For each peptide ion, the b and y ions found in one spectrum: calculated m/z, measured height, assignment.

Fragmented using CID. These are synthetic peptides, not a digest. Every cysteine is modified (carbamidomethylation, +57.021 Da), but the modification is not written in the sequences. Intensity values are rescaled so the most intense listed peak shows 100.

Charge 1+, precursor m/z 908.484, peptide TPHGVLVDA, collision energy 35
-----
{304.150, 1} (y_3)
{336.167, 1} (b_3)
{393.188, 1} (b_4)
{417.234, 1} (y_4)
{492.257, 3} (b_5)
{516.303, 1} (y_5)
{573.324, 2} (y_6)
{605.341, 5} (b_6)
{704.409, 14} (b_7)
{710.383, 100} (y_7)
{807.436, 1} (y_8)
{819.436, 15} (b_8)
-----

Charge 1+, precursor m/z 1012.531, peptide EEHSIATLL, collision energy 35
-----
{346.234, 1} (y_3)
{396.151, 3} (b_3)
{483.183, 7} (b_4)
{530.355, 1} (y_5)
{596.267, 17} (b_5)
{617.387, 1} (y_6)
{667.305, 24} (b_6)
{754.446, 10} (y_7)
{768.352, 35} (b_7)
{881.436, 100} (b_8)
{883.488, 2} (y_8)
-----

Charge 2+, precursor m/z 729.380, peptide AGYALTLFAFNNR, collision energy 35
-----
{289.162, 4} (y_2)
{292.129, 3} (b_3)
{363.166, 7} (b_4)
{403.205, 31} (y_3)
{476.250, 13} (b_5)
{550.273, 63} (y_4)
{577.298, 12} (b_6)
{583.819, 1} (y_10²⁺)
{621.310, 56} (y_5)
{665.351, 2} (y_11²⁺)
{690.382, 33} (b_7)
{768.379, 100} (y_6)
{837.451, 29} (b_8)
{881.463, 30} (y_7)
{908.488, 33} (b_9)
{982.510, 43} (y_8)
{1055.556, 20} (b_10)
{1095.595, 11} (y_9)
{1166.632, 3} (y_10)
{1169.599, 5} (b_11)
{1283.642, 2} (b_12)
{1329.695, 1} (y_11)
-----

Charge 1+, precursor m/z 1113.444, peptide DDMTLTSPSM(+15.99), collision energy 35
-----
{350.138, 100} (y_3)
{362.102, 1} (b_3)
{437.170, 94} (y_4)
{463.149, 2} (b_4)
{538.218, 56} (y_5)
{576.233, 8} (b_5)
{651.302, 30} (y_6)
{677.281, 9} (b_6)
{752.349, 24} (y_7)
{764.313, 74} (b_7)
{861.366, 5} (b_8)
{883.390, 11} (y_8)
{948.398, 28} (b_9)
{998.417, 12} (y_9)
-----

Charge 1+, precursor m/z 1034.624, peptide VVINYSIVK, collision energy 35
-----
{312.228, 7} (b_3)
{359.265, 14} (y_3)
{426.271, 13} (b_4)
{446.297, 68} (y_4)
{589.334, 52} (b_5)
{609.361, 100} (y_5)
{676.366, 71} (b_6)
{723.404, 88} (y_6)
{789.451, 70} (b_7)
{836.488, 80} (y_7)
{888.519, 98} (b_8)
{935.556, 6} (y_8)
-----

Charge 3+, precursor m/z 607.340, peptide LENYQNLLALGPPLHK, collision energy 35
-----
{199.132, 1} (y_3²⁺)
{243.134, 10} (b_2)
{284.172, 1} (y_2)
{296.184, 2} (y_5²⁺)
{324.695, 2} (y_6²⁺)
{357.177, 2} (b_3)
{381.237, 3} (y_7²⁺)
{397.256, 1} (y_3)
{416.756, 3} (y_8²⁺)
{473.298, 2} (y_9²⁺)
{494.309, 7} (y_4)
{520.240, 2} (b_4)
{586.861, 7} (y_11²⁺)
{591.361, 14} (y_5)
{648.299, 21} (b_5)
{648.383, 21} (y_6)
{650.890, 7} (y_12²⁺)
{732.422, 7} (y_13²⁺)
{761.467, 7} (y_7)
{762.342, 4} (b_6)
{789.444, 100} (y_14²⁺)
{832.504, 8} (y_8)
{837.454, 4} (b_15²⁺)
{853.965, 12} (y_15²⁺)
{875.426, 5} (b_7)
{945.588, 2} (y_9)
{988.510, 2} (b_8)
{1058.672, 1} (y_10)
{1059.547, 8} (b_9)
{1172.631, 1} (b_10)
{1172.715, 1} (y_11)
{1229.652, 1} (b_11)
{1300.774, 1} (y_12)
-----

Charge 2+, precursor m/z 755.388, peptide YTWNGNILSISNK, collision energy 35
-----
{261.156, 3} (y_2)
{265.118, 4} (b_2)
{331.198, 3} (y_6²⁺)
{348.188, 59} (y_3)
{451.198, 3} (b_3)
{461.272, 22} (y_4)
{473.272, 2} (y_9²⁺)
{530.293, 4} (y_10²⁺)
{548.304, 90} (y_5)
{565.241, 8} (b_4)
{622.262, 5} (b_5)
{623.333, 100} (y_11²⁺)
{661.388, 62} (y_6)
{673.857, 13} (y_12²⁺)
{736.305, 8} (b_6)
{774.472, 19} (y_7)
{849.389, 16} (b_7)
{888.515, 14} (y_8)
{945.536, 81} (y_9)
{962.473, 18} (b_8)
{1049.505, 5} (b_9)
{1059.579, 60} (y_10)
{1162.589, 21} (b_10)
{1245.659, 37} (y_11)
{1249.621, 4} (b_11)
{1346.706, 1} (y_12)
{1363.664, 4} (b_12)
-----

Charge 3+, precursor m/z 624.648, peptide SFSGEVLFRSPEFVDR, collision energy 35
-----
{175.119, 1} (y_1)
{235.108, 7} (b_2)
{268.645, 1} (y_4²⁺)
{290.146, 1} (y_2)
{322.140, 1} (b_3)
{333.166, 1} (y_5²⁺)
{379.161, 1} (b_4)
{381.693, 5} (y_6²⁺)
{389.214, 1} (y_3)
{425.209, 2} (y_7²⁺)
{503.259, 6} (y_8²⁺)
{508.204, 2} (b_5)
{512.267, 11} (b_9²⁺)
{536.283, 2} (y_4)
{555.783, 6} (b_10²⁺)
{576.793, 19} (y_9²⁺)
{604.309, 1} (b_11²⁺)
{607.272, 7} (b_6)
{633.336, 16} (y_10²⁺)
{665.325, 2} (y_5)
{668.830, 1} (b_12²⁺)
{682.870, 16} (y_11²⁺)
{720.356, 3} (b_7)
{742.364, 1} (b_13²⁺)
{747.391, 4} (y_12²⁺)
{762.378, 6} (y_6)
{775.902, 22} (y_13²⁺)
{791.899, 1} (b_14²⁺)
{819.418, 100} (y_14²⁺)
{849.410, 11} (y_7)
{849.412, 11} (b_15²⁺)
{867.425, 2} (b_8)
{892.952, 1} (y_15²⁺)
{1005.511, 1} (y_8)
{1023.526, 1} (b_9)
{1110.558, 1} (b_10)
{1207.611, 1} (b_11)
{1483.722, 1} (b_13)
-----